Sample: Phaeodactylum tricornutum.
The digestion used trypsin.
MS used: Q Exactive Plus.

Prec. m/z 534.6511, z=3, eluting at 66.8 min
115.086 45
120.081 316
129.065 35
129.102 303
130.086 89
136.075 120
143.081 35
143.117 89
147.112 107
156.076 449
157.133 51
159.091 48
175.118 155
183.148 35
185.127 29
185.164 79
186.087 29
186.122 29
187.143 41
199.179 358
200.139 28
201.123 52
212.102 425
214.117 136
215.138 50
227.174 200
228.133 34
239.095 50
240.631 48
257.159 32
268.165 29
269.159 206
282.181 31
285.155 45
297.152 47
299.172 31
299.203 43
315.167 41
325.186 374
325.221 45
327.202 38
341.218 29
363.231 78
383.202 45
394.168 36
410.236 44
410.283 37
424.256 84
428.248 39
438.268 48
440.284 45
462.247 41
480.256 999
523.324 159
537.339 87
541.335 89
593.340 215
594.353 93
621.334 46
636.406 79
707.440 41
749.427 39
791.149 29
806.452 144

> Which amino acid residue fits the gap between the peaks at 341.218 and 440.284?
A residue mass of 99.068, that of valine (V), matches the observed gap of 99.066.

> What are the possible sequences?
{"LLGGVTIAAGGVLPNIH": "99%"}

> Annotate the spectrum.
156.076 is y1; 269.159 is y2; 383.202 is y3; 480.256 is y4; 240.631 is y4++; 593.340 is y5; 749.427 is y7; 806.452 is y8; 227.174 is b2; 341.218 is b4; 440.284 is b5; 541.335 is b6; 462.247 is y4-H2O; 523.324 is b6-H2O; 636.406 is b7-H2O; 707.440 is b8-H2O; 199.179 is a2; 115.086 is internal AA-CO; 129.065 is internal AG; 143.081 is internal AA; 157.133 is internal IA-CO; 185.127 is internal IA; 186.087 is internal AGG; 187.143 is internal TI-CO; 200.139 is internal NI-CO; 201.123 is internal VT; 212.102 is internal PN; 214.117 is internal GGV; 215.138 is internal TI; 228.133 is internal NI; 285.155 is internal AGGV; 315.167 is internal GGVT; 325.186 is internal LPN; 327.202 is internal LGGV; 424.256 is internal VLPN; 438.268 is internal LPNI

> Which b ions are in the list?
b2, b4, b5 and b6.

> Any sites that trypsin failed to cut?
Zero.

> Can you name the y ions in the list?
y1, y2, y3, y4, y5, y7 and y8.